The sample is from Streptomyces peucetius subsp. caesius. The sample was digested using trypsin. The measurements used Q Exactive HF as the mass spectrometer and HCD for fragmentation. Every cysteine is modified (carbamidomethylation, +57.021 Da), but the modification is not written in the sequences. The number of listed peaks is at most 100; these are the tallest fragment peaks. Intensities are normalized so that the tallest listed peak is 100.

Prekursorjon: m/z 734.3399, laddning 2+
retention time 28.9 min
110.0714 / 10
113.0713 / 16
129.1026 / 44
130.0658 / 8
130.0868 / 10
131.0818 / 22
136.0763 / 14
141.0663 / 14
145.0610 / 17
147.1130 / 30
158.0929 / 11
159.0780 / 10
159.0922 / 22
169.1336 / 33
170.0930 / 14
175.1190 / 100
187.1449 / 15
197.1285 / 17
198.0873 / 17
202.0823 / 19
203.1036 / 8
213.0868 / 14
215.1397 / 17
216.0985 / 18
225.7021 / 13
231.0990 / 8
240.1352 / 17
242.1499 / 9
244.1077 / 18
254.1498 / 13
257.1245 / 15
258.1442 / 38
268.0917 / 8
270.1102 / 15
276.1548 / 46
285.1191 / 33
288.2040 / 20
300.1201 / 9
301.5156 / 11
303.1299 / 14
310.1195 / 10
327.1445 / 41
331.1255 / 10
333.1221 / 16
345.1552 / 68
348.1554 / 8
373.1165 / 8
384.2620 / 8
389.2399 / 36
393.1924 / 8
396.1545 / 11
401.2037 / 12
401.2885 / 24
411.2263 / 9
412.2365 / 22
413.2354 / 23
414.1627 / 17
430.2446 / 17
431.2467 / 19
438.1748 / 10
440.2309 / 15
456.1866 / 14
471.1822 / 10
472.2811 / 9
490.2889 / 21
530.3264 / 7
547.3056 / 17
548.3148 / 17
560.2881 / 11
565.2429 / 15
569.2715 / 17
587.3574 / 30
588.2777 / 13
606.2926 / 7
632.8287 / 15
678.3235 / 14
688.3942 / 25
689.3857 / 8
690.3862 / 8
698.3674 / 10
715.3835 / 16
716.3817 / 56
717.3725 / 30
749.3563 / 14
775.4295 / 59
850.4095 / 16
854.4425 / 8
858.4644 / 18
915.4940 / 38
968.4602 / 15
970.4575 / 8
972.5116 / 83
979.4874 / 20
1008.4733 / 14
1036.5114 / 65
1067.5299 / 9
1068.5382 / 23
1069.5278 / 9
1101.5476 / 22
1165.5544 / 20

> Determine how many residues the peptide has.
15 residues in total.

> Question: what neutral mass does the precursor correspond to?
1466.665 Da, the result of (m/z minus 1.00728) times 2.

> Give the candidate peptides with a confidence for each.
SGGTEGGM(ox)STGELLR (secure)

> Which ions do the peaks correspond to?
y1 +R	175.12
y2 +L	288.20
y3 +L	401.29
y4 +E	530.33
y5 +G	587.36
y6 +T	688.39
y7 +S	775.43
y9 +GM(ox)	979.49
y10 +G	1036.51
y11 +E	1165.55
b2 +SG	145.06
b3 +G	202.08
b4 +T	303.13
y1-NH3	158.09
y3-NH3	384.26
y8-CH4SO	858.46
y9-CH4SO	915.49
y10-CH4SO	972.51
y11-CH4SO	1101.55
b4-H2O	285.12
b5-H2O	414.16
b6-H2O	471.18
int GGT-H2O	198.09
int GGT	216.10
int TGEL	401.20

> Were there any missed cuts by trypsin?
Missed sites: 0.